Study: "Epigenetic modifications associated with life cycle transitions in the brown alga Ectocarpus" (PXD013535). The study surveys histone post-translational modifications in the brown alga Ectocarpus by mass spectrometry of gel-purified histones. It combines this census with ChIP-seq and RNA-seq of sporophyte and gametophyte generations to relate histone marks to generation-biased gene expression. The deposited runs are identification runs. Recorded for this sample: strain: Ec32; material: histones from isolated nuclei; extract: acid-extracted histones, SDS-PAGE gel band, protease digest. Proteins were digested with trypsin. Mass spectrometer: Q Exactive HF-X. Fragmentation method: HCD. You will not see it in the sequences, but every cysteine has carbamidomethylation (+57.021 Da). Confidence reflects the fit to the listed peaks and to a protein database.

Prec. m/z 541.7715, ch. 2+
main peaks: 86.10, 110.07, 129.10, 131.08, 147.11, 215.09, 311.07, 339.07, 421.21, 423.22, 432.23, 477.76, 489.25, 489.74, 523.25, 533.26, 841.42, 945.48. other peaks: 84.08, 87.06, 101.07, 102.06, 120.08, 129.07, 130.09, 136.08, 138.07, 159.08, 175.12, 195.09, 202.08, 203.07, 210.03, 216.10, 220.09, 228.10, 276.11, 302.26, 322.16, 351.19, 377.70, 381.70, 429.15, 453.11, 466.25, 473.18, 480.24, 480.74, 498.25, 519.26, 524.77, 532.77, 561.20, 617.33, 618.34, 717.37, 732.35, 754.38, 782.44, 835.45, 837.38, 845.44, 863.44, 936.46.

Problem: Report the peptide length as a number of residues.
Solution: Residue count: 11.

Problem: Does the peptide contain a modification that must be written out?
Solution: None to report.

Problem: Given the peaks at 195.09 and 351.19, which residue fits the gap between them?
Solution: The gap equals 156.10 and corresponds to arginine (R), which has a residue mass of 156.10.

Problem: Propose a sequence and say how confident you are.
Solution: HGRPGIGSTNS, near certain

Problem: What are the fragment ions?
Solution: 86.10 (L/I immonium), 87.06 (N immonium), 110.07 (H immonium), 195.09 (b2), 202.08 (y2-H2O), 203.07 (y2-NH3), 220.09 (y2), 351.19 (b3), 381.70 (b8++), 423.22 (b9-H2O++), 432.23 (b9++), 480.24 (b10-H2O++), 480.74 (b10-NH3++), 489.25 (b10++), 532.77 (precursor-H2O++), 533.26 (precursor-NH3++), 618.34 (b6), 732.35 (y8), 845.44 (b9-H2O), 863.44 (b9), 945.48 (y10)

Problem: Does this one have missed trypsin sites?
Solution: No missed sites.